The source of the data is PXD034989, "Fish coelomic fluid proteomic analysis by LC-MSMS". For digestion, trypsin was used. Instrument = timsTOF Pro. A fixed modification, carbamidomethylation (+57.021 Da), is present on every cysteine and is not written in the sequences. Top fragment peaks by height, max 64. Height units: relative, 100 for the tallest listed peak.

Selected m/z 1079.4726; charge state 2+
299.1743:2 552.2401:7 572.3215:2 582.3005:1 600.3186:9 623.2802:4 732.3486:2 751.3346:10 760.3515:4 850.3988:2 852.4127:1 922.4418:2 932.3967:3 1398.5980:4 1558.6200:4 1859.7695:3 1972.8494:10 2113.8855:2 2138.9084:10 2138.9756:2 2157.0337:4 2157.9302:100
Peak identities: 552.2401 = y4, 623.2802 = y5 +A, 751.3346 = y6 +Q, 850.3988 = y7 +V, 1398.5980 = y12, 1558.6200 = y13 +C, 1859.7695 = y16 +MGI, 1972.8494 = y17 +L, 299.1743 = b3 +GQL, 600.3186 = b6 +MGI, 760.3515 = b7 +C, 932.3967 = b9 +GD, 582.3005 = b6-18, 572.3215 = a6, 732.3486 = a7, 2157.9302 = precursor
Best candidate: GQLMGICGDFNDVQADDFR
ID confidence: 99%
Other contenders: none
Theoretical neutral mass: 2156.9255 Da
Explained intensity: 89%
Backbone bonds with an ion: 9 of 18
Precursor neutral mass: 2156.931 Da
Residues the ladder does not order: G1-Q2, M4-I6, G8-D9, F10-D12, D16-R19